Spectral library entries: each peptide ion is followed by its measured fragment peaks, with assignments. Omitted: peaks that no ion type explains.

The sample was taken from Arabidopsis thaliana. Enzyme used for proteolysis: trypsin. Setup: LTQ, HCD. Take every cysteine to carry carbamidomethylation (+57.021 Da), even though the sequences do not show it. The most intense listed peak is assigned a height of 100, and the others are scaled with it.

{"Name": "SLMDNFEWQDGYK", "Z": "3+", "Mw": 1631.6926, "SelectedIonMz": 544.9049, "mz_array": [102.055, 104.053, 120.081, 129.102, 130.086, 136.075, 147.113, 159.091, 173.128, 201.123, 361.116, 367.197, 390.172, 482.223, 593.257, 610.282, 796.360, 925.407], "intensity_array": [31.1, 15.7, 100.0, 16.8, 11.2, 20.9, 20.4, 44.3, 68.7, 31.2, 11.9, 21.3, 5.9, 17.0, 15.9, 13.0, 36.8, 7.6], "annotation": ["immonium E", "immonium M", "immonium F", "y1-H2O", "y1-NH3", "immonium Y", "y1", "immonium W", "a2", "b2", "MDN internal", "y3", "y6-NH3 2+", "y4", "y5-NH3", "y5", "y6", "y7"]}
Estimated confidence: 99%